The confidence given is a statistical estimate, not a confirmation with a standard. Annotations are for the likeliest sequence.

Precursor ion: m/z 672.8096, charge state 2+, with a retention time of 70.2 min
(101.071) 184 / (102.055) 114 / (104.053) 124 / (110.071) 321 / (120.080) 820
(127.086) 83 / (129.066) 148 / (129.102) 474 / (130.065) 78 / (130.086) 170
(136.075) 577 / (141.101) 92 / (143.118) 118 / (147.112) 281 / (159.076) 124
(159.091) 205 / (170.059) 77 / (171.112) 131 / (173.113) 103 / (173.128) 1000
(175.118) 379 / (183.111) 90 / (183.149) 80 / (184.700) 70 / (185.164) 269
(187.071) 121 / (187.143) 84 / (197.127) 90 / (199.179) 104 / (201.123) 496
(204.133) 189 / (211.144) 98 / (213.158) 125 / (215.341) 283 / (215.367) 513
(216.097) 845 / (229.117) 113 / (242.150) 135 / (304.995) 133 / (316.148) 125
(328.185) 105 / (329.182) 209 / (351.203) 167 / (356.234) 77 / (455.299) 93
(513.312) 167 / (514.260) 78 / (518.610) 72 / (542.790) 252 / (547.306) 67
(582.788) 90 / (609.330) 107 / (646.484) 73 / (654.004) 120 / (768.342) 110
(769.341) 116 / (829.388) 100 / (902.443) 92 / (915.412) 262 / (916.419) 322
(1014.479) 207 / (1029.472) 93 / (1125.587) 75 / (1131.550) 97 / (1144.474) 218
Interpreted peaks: 147.112: y1, 204.133: y2, 351.203: y3, 514.260: y4, 829.388: y6, 1029.472: y8, 1144.474: y9, 201.123: b2, 316.148: b3, 129.102: y1-18, 130.086: y1-17, 183.111: b2-18, 173.128: a2, 102.055: imm E, 120.080: imm F, 136.075: imm Y, 159.091: imm W
Proposed peptide: SLDAEEWYFGK (0.99)
Modifications: none | Error: +0.9 ppm | Neutral mass: 1343.605 Da

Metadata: Protease for the digest: trypsin. Acquisition details: instrument Q Exactive HF-X, fragmentation HCD.